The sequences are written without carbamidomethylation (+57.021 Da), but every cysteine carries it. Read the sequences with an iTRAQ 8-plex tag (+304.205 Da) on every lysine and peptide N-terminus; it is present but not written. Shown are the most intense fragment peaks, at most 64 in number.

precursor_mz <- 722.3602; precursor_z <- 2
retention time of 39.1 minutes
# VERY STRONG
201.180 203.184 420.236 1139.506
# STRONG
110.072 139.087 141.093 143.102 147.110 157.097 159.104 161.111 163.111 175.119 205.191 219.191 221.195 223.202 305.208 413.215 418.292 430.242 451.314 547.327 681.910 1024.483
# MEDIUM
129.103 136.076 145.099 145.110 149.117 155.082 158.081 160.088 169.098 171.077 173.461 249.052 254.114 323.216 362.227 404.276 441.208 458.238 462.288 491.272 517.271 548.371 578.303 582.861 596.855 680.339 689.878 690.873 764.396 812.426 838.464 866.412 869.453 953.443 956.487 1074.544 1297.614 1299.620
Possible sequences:
  DASWYSPGTR | 99%
Modified residues: only the fixed ones | Monoisotopic mass: 1442.7097 Da | Precursor mass error: -2.7 ppm | Matched intensity: 20% | Residues the ladder does not order: P7-T9
Identified fragments: 136.076 imm. Y, 175.119 y1, 413.215 y4-NH3, 420.236 b1, 430.242 y4, 491.272 b2, 517.271 y5, 578.303 b3, 680.339 y6, 764.396 b4, 866.412 y7, 953.443 y8, 1024.483 y9

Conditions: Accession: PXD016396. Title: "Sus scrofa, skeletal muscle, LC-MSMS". The sample was prepared from Sus scrofa domesticus. The sample: run type: fraction series; strain: Duroc x Landrace x Large White crossbred; material: longissimus dorsi skeletal muscle; multiplexed diets: control (1.31% lysine), lysine deficiency (0.83% lysine), lysine rescue, pooled reference; fraction: 14. The sample was digested using trypsin. MS2 spectra: HCD, acquired on Orbitrap Fusion.